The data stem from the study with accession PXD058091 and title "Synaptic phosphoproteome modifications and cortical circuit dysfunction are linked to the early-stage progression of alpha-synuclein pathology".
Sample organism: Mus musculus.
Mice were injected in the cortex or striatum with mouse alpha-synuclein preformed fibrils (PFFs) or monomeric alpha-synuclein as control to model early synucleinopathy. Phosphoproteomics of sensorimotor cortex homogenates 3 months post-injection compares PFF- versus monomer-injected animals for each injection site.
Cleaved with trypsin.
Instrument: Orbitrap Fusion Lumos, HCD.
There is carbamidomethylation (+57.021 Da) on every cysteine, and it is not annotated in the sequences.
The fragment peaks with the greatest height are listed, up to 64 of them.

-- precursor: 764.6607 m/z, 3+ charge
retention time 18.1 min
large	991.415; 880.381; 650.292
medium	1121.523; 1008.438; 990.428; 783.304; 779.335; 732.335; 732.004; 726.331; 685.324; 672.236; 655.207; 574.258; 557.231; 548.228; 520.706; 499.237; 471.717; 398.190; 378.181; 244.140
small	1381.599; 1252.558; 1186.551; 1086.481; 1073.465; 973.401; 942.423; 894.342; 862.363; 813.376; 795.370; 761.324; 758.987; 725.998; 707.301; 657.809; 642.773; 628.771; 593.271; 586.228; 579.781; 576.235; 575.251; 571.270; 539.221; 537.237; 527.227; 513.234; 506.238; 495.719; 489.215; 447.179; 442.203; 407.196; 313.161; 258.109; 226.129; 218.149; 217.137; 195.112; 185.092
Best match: RSS(ph)EDKQEMLQTEGSQCAK [70%] / RS(ph)SEDKQEMLQTEGSQCAK [25%]
The doubt is over which residue is modified.
Protein match: V-type proton ATPase subunit H (Atp6v1h, Q8BVE3); Protein's organism: Mus musculus
Peak labels (top candidate): 880.381 -> y8 | 650.292 -> y6 | 991.415 -> y9-17 | 1008.438 -> y9 | 779.335 -> y7 | 1121.523 -> y10 | 378.181 -> y3 | 557.231 -> b5-98 | 732.335 -> p-98^3+ isotope | 655.207 -> b5 | 244.140 -> b2 | 685.324 -> b6-98 | 520.706 -> b8^2+ | 732.004 -> p-98^3+ | 990.428 -> y9-18 | 783.304 -> b6 | 471.717 -> b8-98^2+ | 593.271 -> y5 | 442.203 -> b4-98 | 313.161 -> b3-98 | 218.149 -> y2 | 761.324 -> y7-18 | 586.228 -> b9^2+ | 226.129 -> b2-18 | 1252.558 -> y11 | 942.423 -> b8-98 | 537.237 -> b9-98^2+ | 506.238 -> y4 | 407.196 -> b7-98^2+ | 813.376 -> b7-98 | 489.215 -> y4-17 | 495.719 -> y9-18^2+ | 447.179 -> b7-18^2+ | 258.109 -> internal QE | 758.987 -> p-17^3+ | 1381.599 -> y12 | 862.363 -> y8-18 | 1073.465 -> b9-98 | 1186.551 -> b10-98 | 642.773 -> b10^2+ | 894.342 -> b7-17 | 657.809 -> b11-98^2+